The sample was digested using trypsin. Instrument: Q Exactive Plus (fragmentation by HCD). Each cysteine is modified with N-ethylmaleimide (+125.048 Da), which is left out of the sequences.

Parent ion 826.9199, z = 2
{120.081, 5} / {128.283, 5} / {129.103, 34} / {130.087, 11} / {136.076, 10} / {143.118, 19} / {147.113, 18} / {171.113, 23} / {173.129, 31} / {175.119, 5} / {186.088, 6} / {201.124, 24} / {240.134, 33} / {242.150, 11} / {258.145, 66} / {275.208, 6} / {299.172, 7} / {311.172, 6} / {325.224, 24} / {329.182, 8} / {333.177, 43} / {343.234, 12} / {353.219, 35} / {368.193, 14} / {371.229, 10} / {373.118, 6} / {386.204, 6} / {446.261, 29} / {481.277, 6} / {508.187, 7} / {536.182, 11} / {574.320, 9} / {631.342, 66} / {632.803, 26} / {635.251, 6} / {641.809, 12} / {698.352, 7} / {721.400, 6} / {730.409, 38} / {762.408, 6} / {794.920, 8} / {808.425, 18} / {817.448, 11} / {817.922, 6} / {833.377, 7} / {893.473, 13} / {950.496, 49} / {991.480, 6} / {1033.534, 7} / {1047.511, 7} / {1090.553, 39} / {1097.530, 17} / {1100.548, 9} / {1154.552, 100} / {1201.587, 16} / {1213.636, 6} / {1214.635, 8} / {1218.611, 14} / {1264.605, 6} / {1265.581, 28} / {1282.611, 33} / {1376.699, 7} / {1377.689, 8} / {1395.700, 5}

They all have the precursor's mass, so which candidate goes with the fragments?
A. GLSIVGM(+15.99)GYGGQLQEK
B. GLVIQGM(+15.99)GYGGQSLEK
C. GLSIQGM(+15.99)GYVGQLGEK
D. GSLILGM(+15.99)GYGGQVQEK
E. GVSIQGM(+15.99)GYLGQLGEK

Answer: C
Per candidate, the matched b and y ions number 9 for A, 4 for B, 18 for C, 9 for D and 6 for E.

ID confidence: 0.99
Ions assigned: 129.103 = y1-H2O; 130.087 = y1-NH3; 136.076 = Y immonium; 143.118 = a2; 147.113 = y1; 171.113 = b2; 173.129 = int(LS-CO); 186.088 = int(QG); 201.124 = int(LS); 240.134 = b3-H2O; 242.150 = int(IQ); 258.145 = b3; 299.172 = int(IQG); 311.172 = int(SIQ-H2O); 329.182 = int(SIQ); 333.177 = y3; 343.234 = a4; 353.219 = b4-H2O; 371.229 = b4; 386.204 = int(SIQG); 446.261 = y4; 481.277 = b5-H2O; 574.320 = y5; 631.342 = y6; 632.803 = y12-H2O++; 641.809 = y12++; 698.352 = y13++; 730.409 = y7; 794.920 = parent-CH4SO++; 817.922 = parent-H2O++; 893.473 = y8; 950.496 = y9; 1033.534 = y10-CH4SO; 1090.553 = y11-CH4SO; 1097.530 = y10; 1154.552 = y11; 1218.611 = y12-CH4SO; 1264.605 = y12-H2O; 1265.581 = y12-NH3; 1282.611 = y12; 1377.689 = b14; 1395.700 = y13